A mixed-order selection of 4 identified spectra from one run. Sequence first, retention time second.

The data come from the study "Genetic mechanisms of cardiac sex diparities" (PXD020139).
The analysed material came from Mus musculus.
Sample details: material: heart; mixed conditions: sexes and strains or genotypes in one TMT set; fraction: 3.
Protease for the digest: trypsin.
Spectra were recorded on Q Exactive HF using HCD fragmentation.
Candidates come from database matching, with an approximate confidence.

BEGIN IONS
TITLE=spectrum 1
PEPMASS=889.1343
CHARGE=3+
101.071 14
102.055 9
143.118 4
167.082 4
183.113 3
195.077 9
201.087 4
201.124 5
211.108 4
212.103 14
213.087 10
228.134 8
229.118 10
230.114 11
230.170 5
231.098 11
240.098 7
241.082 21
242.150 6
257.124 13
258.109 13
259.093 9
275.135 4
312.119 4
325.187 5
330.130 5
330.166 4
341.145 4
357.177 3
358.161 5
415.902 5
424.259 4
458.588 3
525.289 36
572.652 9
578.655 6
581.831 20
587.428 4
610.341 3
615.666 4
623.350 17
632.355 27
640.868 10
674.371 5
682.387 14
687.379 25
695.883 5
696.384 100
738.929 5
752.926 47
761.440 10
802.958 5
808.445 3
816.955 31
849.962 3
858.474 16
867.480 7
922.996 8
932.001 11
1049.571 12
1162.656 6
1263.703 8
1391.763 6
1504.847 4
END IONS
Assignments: 587.428 (b_1 +[TMT6plex]-K[TMT6plex]), 424.259 (b_3++ +ME), 1049.571 (b_5 +SD), 525.289 (b_5++), 1162.656 (b_6 +L), 581.831 (b_6++), 1263.703 (b_7 +T), 632.355 (b_7++), 1391.763 (b_8 +Q), 696.384 (b_8++), 1504.847 (b_9 +L), 752.926 (b_9++), 816.955 (b_10++ +Q), 867.480 (b_11++ +T), 932.001 (b_12++ +E), 258.109 (y_2-H2O), 259.093 (y_2-NH3), 357.177 (y_3-H2O), 358.161 (y_3-NH3), 623.350 (b_7-H2O++), 687.379 (b_8-H2O++), 808.445 (b_10-NH3++), 858.474 (b_11-H2O++), 922.996 (b_12-H2O++), 201.087 (int EA), 201.124 (int DL-CO), 212.103 (int TQ-H2O), 213.087 (int TE-H2O), 228.134 (int VQ), 229.118 (int DL), 230.114 (int TQ), 231.098 (int TE), 242.150 (int QL), 312.119 (int EEA-H2O), 330.130 (int EEA), 330.166 (int DLT), 101.071 (Q immonium), 102.055 (E immonium), 230.170 (whole tag)
Assignment: [TMT6plex]-K[TMT6plex]MESDLTQLQTEVEEAVQE
Conf.: 90%
RT: 129.1 min

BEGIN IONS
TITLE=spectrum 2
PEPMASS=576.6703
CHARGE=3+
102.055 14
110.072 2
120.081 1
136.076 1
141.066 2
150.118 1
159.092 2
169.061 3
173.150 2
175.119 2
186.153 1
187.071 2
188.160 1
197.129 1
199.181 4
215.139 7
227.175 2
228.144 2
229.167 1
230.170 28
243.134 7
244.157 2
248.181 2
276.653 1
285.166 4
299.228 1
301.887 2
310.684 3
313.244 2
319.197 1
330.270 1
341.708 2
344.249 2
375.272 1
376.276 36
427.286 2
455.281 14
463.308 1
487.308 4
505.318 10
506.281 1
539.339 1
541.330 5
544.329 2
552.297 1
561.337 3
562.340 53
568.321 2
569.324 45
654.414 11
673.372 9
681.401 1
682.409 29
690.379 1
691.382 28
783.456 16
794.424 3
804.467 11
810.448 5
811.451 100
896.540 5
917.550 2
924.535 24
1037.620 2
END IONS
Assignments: 376.276 (y_1 +K[TMT6plex]), 505.318 (y_2 +E), 562.340 (y_3 +G), 691.382 (y_4 +E), 804.467 (y_5 +L), 917.550 (y_6 +I), 455.281 (b_2 +[TMT6plex]-PQ), 569.324 (b_3 +N), 682.409 (b_4 +L), 811.451 (b_5 +E), 924.535 (b_6 +I), 1037.620 (b_7 +L), 487.308 (y_2-H2O), 244.157 (y_2-H2O++), 544.329 (y_3-H2O), 673.372 (y_4-H2O), 552.297 (b_3-NH3), 794.424 (b_5-NH3), 299.228 (a_1), 427.286 (a_2), 541.330 (a_3), 654.414 (a_4), 783.456 (a_5), 896.540 (a_6), 169.061 (int EG-H2O), 187.071 (int EG), 199.181 (int IL-CO), 215.139 (int LE-CO), 227.175 (int IL), 243.134 (int LE), 102.055 (E immonium), 230.170 (whole tag)
Assignment: [TMT6plex]-PQNLEILEGEK[TMT6plex]
Conf.: 99%
RT: 106.9 min

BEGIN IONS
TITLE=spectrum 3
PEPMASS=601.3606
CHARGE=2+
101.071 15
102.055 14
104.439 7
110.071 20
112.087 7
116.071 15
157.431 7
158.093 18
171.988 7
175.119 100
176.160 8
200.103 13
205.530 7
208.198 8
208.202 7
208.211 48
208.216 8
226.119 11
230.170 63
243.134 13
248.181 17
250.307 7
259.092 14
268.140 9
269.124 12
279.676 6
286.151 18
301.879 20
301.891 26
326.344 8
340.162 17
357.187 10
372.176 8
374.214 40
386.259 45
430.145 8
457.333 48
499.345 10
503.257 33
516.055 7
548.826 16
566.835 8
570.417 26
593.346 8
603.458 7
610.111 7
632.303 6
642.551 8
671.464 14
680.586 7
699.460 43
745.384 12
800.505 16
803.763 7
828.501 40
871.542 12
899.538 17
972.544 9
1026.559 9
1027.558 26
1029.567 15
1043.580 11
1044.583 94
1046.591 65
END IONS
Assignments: 175.119 (y_1 +R), 374.214 (y_3 +AQ), 503.257 (y_4 +E), 632.303 (y_5 +E), 745.384 (y_6 +L), 457.333 (b_2 +VK[TMT6plex]), 570.417 (b_3 +L), 699.460 (b_4 +E), 828.501 (b_5 +E), 899.538 (b_6 +A), 158.093 (y_1-NH3), 286.151 (y_2-NH3), 357.187 (y_3-NH3), 671.464 (a_4), 800.505 (a_5), 871.542 (a_6), 372.176 (int LEE), 101.071 (Q immonium), 102.055 (E immonium), 112.087 (R-NH3 immonium), 230.170 (whole tag)
Assignment: VK[TMT6plex]LEEAQR
Conf.: 99%
RT: 29.3 min

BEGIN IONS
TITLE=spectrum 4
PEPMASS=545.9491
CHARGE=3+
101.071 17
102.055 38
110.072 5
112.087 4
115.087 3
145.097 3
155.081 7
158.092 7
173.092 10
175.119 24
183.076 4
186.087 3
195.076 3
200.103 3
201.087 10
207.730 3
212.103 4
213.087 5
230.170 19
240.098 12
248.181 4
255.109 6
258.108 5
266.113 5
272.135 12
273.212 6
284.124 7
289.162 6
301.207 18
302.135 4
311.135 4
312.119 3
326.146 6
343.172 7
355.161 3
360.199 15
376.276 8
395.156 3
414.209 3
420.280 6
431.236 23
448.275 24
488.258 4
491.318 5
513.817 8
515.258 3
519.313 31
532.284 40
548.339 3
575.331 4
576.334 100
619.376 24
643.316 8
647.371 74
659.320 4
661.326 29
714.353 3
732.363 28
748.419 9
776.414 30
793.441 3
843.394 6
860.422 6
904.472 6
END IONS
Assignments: 175.119 (y_1 +R), 289.162 (y_2 +N), 360.199 (y_3 +A), 431.236 (y_4 +A), 532.284 (y_5 +T), 661.326 (y_6 +E), 732.363 (y_7 +A), 860.422 (y_8 +Q), 301.207 (b_1 +[TMT6plex]-A), 448.275 (b_2 +F), 519.313 (b_3 +A), 576.334 (b_4 +G), 647.371 (b_5 +A), 776.414 (b_6 +E), 904.472 (b_7 +Q), 158.092 (y_1-NH3), 272.135 (y_2-NH3), 343.172 (y_3-NH3), 414.209 (y_4-NH3), 515.258 (y_5-NH3), 643.316 (y_6-H2O), 714.353 (y_7-H2O), 843.394 (y_8-NH3), 273.212 (a_1), 420.280 (a_2), 491.318 (a_3), 548.339 (a_4), 619.376 (a_5), 748.419 (a_6), 145.097 (int TA-CO), 155.081 (int TA-H2O), 173.092 (int TA), 183.076 (int AE-H2O), 186.087 (int AN), 200.103 (int QA), 201.087 (int AE), 240.098 (int EQ-H2O), 258.108 (int EQ), 284.124 (int AET-H2O), 302.135 (int AET), 101.071 (Q immonium), 102.055 (E immonium), 112.087 (R-NH3 immonium), 230.170 (whole tag)
Assignment: [TMT6plex]-AFAGAEQAETAANR
Conf.: 99%
RT: 63.8 min